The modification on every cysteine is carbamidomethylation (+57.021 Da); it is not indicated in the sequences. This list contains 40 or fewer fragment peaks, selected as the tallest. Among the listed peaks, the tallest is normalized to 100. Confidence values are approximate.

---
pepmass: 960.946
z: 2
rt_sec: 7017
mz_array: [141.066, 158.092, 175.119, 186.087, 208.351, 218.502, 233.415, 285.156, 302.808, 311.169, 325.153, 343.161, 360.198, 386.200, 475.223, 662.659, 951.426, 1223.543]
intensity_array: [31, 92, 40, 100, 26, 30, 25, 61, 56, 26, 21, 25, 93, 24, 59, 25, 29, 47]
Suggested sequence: NAVGADAVCIFVNDDANR
Assignment confidence: 90%
PTMs: only the fixed ones | Matched intensity: 66% | Backbone bonds with an ion: 6 of 17 | Protein: D-lactate dehydrogenase (ldhA, B4ETR2) | Species: Proteus mirabilis
Peaks accounted for:
175.119	y1
360.198	y3
475.223	y4
1223.543	y10
186.087	b2
285.156	b3
325.153	b4-NH3
158.092	a2
343.161	internal VGAD

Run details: Organisms in this study: Candida albicans and Proteus mirabilis HI4320. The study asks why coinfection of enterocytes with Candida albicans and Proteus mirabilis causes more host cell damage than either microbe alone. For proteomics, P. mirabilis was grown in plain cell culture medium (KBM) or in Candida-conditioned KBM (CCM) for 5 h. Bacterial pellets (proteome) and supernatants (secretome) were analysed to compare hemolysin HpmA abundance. The sample: strain: HI4320; medium: KBM cell culture medium; treatment: none (unconditioned medium); time: 5 h. Digestion: trypsin. Data acquired on Q Exactive HF.